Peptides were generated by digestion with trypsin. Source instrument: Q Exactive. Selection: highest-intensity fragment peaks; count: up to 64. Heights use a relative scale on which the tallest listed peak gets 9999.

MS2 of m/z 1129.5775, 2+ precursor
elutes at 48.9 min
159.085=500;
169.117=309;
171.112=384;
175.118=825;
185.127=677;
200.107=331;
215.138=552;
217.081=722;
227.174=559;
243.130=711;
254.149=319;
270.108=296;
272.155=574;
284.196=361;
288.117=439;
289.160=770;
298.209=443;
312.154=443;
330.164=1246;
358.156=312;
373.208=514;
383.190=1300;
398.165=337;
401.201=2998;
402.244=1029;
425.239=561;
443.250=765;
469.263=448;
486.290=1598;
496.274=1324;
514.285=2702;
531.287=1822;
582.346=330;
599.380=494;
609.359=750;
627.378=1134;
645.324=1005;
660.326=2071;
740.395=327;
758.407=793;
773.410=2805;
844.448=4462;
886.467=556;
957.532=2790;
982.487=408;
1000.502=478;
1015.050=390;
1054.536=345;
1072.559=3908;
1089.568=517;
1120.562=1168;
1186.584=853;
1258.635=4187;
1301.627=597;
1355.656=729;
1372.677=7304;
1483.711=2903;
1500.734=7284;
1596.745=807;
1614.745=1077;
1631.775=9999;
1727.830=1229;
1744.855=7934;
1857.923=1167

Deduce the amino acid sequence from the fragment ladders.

The precursor's neutral mass is 2257.140 Da, given m/z 1129.5775 and charge 2+.

y series (read from the C-terminus; start 19.018, water plus a proton):
y1 175.118: +156.100 = R
y2 289.160: +114.042 = N
y3 402.244: +113.084 = L/I
y4 531.287: +129.043 = E
y5 660.326: +129.039 = E
y6 773.410: +113.084 = L/I
y7 844.448: +71.038 = A
y8 957.532: +113.084 = L/I
y9 1072.559: +115.027 = D
y10 1258.635: +186.076 = W
y11 1372.677: +114.042 = N
y12 1500.734: +128.057 = Q
y13 1631.775: +131.041 = M
y14 1744.855: +113.080 = L/I
The gap from the last y ion to the whole peptide (MH+) is 513.29, which corresponds to a gap that this step does not resolve

b series, read from the N-terminus, starting from a proton (1.007):
b2 185.127: +184.120 = a gap that could be A + L/I
b3 272.155: +87.028 = S
b4 401.201: +129.046 = E
b5 514.285: +113.084 = L/I
b7 758.407: +244.122 = a gap that could be F + P, or L/I + M
b8 886.467: +128.060 = Q
b9 1000.502: +114.035 = N
b10 1186.584: +186.082 = W

Putting the steps together: <184.120>SELLMQNWDLALEELNR. This is not a full sequence. Leu and Ile weigh the same, so both are written L.

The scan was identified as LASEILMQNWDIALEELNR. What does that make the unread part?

LA accounts for the 184.120 gap (calc. 184.121).
The whole peptide comes to 2257.141 Da, against 2257.140 measured.

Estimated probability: 0.99
Fragment annotation:
m/z 1631.775: y(13)
m/z 1744.855: y(14)
m/z 1372.677: y(11)
m/z 1500.734: y(12)
m/z 844.448: y(7)
m/z 1258.635: y(10)
m/z 1072.559: y(9)
m/z 401.201: b(4)
m/z 1483.711: y(12)-NH3
m/z 773.410: y(6)
m/z 957.532: y(8)
m/z 514.285: b(5)
m/z 660.326: y(5)
m/z 531.287: y(4)
m/z 486.290: a(5)
m/z 496.274: b(5)-H2O
m/z 383.190: b(4)-H2O
m/z 330.164: internal SEI
m/z 1727.830: y(14)-NH3
m/z 1120.562: prec-H2O 2+
m/z 1614.745: y(13)-NH3
m/z 402.244: y(3)
m/z 1186.584: b(10)
m/z 175.118: y(1)
m/z 758.407: b(7)
m/z 289.160: y(2)
m/z 443.250: internal SEIL
m/z 609.359: b(6)-H2O
m/z 1355.656: y(11)-NH3
m/z 217.081: internal SE
m/z 243.130: internal EI
m/z 185.127: b(2)
m/z 272.155: b(3)
m/z 227.174: internal IL
m/z 886.467: b(8)
m/z 215.138: internal EI-CO
m/z 373.208: a(4)
m/z 1000.502: b(9)
m/z 312.154: internal SEI-H2O
m/z 298.209: internal IAL
m/z 288.117: internal ASE
m/z 740.395: b(7)-H2O
m/z 254.149: b(3)-H2O
m/z 270.108: internal ASE-H2O